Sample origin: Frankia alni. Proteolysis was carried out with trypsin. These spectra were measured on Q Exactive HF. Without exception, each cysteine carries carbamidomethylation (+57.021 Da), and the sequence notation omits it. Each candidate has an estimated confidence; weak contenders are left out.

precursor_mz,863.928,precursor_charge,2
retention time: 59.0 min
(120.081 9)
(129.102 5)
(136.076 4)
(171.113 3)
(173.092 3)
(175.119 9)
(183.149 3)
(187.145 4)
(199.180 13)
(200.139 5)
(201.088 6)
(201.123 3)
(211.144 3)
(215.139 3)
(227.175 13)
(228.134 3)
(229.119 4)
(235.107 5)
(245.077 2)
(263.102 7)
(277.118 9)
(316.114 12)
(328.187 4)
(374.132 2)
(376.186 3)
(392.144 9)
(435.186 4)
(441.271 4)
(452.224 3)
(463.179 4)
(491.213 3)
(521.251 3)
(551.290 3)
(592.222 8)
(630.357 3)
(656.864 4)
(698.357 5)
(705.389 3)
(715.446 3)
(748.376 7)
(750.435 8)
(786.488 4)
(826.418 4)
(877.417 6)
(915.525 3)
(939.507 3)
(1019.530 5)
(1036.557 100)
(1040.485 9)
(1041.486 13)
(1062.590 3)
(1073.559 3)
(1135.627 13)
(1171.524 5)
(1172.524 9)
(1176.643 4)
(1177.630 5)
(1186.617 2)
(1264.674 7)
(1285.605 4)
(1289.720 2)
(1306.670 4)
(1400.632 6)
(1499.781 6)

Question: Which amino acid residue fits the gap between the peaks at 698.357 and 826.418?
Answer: The interval measures 128.061 and matches glutamine (Q), residue mass 128.059.

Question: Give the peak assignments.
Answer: 120.081 F immonium, 136.076 Y immonium, 173.092 a2, 175.119 y1, 183.149 int(PL-CO), 201.088 b2, 201.123 int(EV-CO), 211.144 int(PL), 229.119 int(EV), 235.107 int(DF-CO), 245.077 int(ED), 263.102 int(DF), 277.118 int(FE), 316.114 b3, 374.132 int(EDF-H2O), 376.186 int(FEV), 392.144 int(EDF), 435.186 a4, 452.224 y3, 463.179 b4, 491.213 int(DFEV), 551.290 y4, 592.222 b5, 698.357 y5, 826.418 y6, 939.507 y7, 1019.530 y8-NH3, 1036.557 y8, 1135.627 y9, 1264.674 y10

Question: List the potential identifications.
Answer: AEDFEVPLQFVNYR
ID confidence: almost certain, 99%

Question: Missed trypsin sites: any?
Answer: No missed cleavages.

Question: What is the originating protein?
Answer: Nucleotide-binding protein FRAAL1054 (FRAAL1054, Q0RRU6), residues 149 to 162.

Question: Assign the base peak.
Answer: m/z 1036.557 is labelled y8, which refers to the last 8 residues (PLQFVNYR), charge 1+.